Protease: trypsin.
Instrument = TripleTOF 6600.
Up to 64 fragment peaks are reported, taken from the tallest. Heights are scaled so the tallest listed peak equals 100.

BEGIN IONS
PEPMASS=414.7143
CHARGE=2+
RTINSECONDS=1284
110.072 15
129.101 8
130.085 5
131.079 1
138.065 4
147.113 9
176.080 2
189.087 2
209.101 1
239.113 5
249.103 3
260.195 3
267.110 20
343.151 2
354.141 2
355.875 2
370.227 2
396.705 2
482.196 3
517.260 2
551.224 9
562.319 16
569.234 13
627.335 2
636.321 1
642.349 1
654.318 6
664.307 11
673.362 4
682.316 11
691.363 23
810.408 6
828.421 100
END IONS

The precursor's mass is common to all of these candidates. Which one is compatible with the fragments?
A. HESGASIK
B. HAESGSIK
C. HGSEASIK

The answer is HESGASIK, option A. Ion types: b and y; matched: 9 for A, 7 for B and 6 for C.

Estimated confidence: very strong
Marked peaks: 110.072 imm. H; 129.101 y1-H2O+; 130.085 y1-NH3+; 147.113 y1+; 239.113 a2+; 260.195 y2+; 267.110 b2+; 354.141 b3+; 482.196 b5+; 551.224 b6-H2O+; 562.319 y6+; 569.234 b6+; 654.318 a7+; 664.307 b7-H2O+; 682.316 b7+; 691.363 y7+; 828.421 precursor+